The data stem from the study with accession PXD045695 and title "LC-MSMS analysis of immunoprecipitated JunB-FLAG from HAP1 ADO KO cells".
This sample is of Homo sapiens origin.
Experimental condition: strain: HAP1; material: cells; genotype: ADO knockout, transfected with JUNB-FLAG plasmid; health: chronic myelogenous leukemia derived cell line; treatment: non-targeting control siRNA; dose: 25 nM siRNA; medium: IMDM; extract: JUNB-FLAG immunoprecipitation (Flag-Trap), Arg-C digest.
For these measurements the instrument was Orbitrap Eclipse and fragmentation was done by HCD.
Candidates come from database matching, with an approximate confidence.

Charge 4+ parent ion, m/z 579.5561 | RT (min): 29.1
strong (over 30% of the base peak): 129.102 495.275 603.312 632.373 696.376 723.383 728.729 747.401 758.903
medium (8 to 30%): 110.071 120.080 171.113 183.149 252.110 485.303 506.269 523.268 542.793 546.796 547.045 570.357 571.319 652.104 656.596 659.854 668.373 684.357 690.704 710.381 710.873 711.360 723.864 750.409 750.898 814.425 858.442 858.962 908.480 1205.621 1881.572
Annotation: {"y6+": 632.373, "y7+": 747.401, "y9++": 495.275, "y11+": 1205.621, "y11++": 603.312, "y12++": 659.854, "y13++": 710.381, "y14++": 758.903, "y14+++": 506.269, "y20+++": 696.376, "y21+++": 728.729, "y15-NH3++": 814.425, "b11-H2O++": 546.796, "internal-VA": 171.113}
Putative IDs:
  MPSGKVAQPTITDNKDGTVTVR [90%]
Precursor error: +0.1 ppm | Explained intensity: 54% | Bonds covered: 9 of 21 | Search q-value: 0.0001 | Protein: Filamin-A (FLNA, P21333) | Organism: Homo sapiens